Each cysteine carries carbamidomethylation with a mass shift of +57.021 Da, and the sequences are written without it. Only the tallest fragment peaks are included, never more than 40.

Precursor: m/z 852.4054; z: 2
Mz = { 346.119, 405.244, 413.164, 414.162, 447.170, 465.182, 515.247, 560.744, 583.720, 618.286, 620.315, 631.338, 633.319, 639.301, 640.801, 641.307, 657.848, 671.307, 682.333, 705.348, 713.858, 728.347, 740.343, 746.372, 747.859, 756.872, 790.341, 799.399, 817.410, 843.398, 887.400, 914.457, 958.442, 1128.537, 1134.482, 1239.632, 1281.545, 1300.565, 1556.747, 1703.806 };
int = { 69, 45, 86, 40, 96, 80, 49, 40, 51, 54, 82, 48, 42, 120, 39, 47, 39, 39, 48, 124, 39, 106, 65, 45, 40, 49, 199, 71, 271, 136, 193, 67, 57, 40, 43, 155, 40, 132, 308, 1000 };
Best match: YLKPEDAPPDLTDTE [99%]
Mods: none; Elemental formula: C75H114N16O29; Intensity explained: 76%; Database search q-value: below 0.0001; Source protein: Conserved hypothetical cytosolic protein (CCNA_02249, A0A0H3C9C8); Species: Caulobacter vibrioides; Precursor neutral mass: 1702.796 Da; Cleavage: one end was not made by the enzyme; Order not shown by the fragments: Y1-K3, P4-E5, P9-L11, T12-D13
Peak labels:
y3-H2O 346.12
b3 405.24
int(PEDA) 413.16
y4-H2O 447.17
y4 465.18
b11++ 620.32
b5 631.34
int(PPDLTD) 639.30
b13++ 728.35
b6 746.37
y7 790.34
b7-H2O 799.40
b7 817.41
precursor-H2O++ 843.40
y8 887.40
b8 914.46
y9 958.44
b11 1239.63
y12-H2O 1281.55
b14 1556.75
precursor 1703.81

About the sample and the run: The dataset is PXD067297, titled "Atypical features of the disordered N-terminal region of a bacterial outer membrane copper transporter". Sample organism: Caulobacter vibrioides NA1000. Sample conditions: strain: NA1000; medium: PYE. Proteins were digested with trypsin. MS/MS acquired on timsTOF Pro.